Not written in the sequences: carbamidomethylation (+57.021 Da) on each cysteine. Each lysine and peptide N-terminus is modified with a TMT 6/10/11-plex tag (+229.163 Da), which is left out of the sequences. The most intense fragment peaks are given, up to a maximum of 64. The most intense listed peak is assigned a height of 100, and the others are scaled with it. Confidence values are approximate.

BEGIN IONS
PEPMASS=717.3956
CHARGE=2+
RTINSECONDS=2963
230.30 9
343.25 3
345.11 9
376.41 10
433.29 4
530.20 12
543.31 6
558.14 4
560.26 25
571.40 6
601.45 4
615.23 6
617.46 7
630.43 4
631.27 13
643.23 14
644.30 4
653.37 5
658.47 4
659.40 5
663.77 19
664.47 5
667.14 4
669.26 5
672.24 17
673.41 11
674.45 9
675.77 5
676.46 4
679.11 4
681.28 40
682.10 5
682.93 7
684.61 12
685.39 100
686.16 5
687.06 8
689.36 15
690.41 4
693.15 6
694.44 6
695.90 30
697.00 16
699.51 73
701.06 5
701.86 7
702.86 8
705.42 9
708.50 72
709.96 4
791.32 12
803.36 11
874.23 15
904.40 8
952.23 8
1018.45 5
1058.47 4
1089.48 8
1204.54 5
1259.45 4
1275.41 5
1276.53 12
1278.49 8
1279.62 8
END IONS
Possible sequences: {"DANLCAPSK": "99%"}
Modifications: only the fixed ones | Molecular formula: C55[13C]8H106N14[15N]2O19S | Theoretical neutral mass: 1432.7750 Da | Matched intensity: 28% | Bond coverage: 7 of 8 | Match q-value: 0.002 | Protein match: Sentrin-specific protease 7 (Senp7, Q8BUH8) | Neutral mass: 1432.777 Da | Residues the ladder does not order: P7-S8
Fragment ions: 345.11 is b1, 530.20 is b3, 543.31 is y3-NH3, 560.26 is y3, 631.27 is y4, 643.23 is b4, 644.30 is b4 isotope, 708.50 is prec-H2O 2+, 791.32 is y5, 803.36 is b5, 874.23 is b6, 904.40 is y6, 1018.45 is y7, 1058.47 is b8, 1089.48 is y8

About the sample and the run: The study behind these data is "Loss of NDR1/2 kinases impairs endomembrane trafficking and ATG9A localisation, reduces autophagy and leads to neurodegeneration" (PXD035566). Organism: Mus musculus. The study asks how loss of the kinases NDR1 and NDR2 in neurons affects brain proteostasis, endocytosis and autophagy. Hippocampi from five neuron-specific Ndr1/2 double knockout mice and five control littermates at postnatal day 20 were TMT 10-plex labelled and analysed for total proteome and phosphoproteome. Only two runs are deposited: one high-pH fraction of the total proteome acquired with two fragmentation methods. Sample conditions: strain: C57BL/6J background; material: hippocampus; time: postnatal day 20; extract: total proteome (phospho-enrichment flow-through), high-pH reversed-phase fraction; tmt mix: 5 control and 5 Ndr1/2 double knockout hippocampi; fraction: high-pH fraction 4. The digest was prepared with trypsin. Fragmentation: CID; instrument: Orbitrap Eclipse. Fragment tolerance: 0.5 m/z.